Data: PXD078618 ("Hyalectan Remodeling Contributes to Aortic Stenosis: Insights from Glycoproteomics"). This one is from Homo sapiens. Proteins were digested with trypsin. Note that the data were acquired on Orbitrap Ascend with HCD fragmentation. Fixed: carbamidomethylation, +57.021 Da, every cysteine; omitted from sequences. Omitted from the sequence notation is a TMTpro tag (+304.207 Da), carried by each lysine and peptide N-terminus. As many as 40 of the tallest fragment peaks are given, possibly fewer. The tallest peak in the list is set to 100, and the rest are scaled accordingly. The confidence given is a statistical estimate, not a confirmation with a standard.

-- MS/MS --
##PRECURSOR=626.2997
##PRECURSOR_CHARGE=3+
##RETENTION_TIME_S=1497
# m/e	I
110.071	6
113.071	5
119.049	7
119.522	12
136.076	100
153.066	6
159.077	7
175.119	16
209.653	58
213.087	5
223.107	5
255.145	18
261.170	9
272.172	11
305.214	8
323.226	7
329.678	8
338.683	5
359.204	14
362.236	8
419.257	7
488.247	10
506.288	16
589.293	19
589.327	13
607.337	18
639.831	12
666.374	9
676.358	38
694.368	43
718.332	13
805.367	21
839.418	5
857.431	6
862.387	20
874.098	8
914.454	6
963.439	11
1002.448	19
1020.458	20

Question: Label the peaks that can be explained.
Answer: imm. Y (136.08); b5 (694.37); b5-18 (676.36); y7 (805.37); y8 (862.39); y10 (1020.46); y5 (589.29); y10-18 (1002.45); y2-17 (255.15); b4 (607.34); b3 (506.29); y1 (175.12); y3 (359.20); b4-18 (589.33); y6 (718.33); y9 (963.44); y2 (272.17); y4 (488.25); a5 (666.37); b1 (362.24); tag ion (305.21); GT internal (159.08); b2 (419.26); b7 (914.45); b6 (857.43); b6-18 (839.42)

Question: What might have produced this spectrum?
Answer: GGSTSYGTGSETESPR
How sure: almost certain, 99%
Other candidates: nothing close

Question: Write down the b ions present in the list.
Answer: b1, b2, b3, b4, b5, b6 and b7.

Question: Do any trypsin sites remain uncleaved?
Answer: It has none.

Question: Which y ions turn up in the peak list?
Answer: y1, y2, y3, y4, y5, y6, y7, y8, y9 and y10.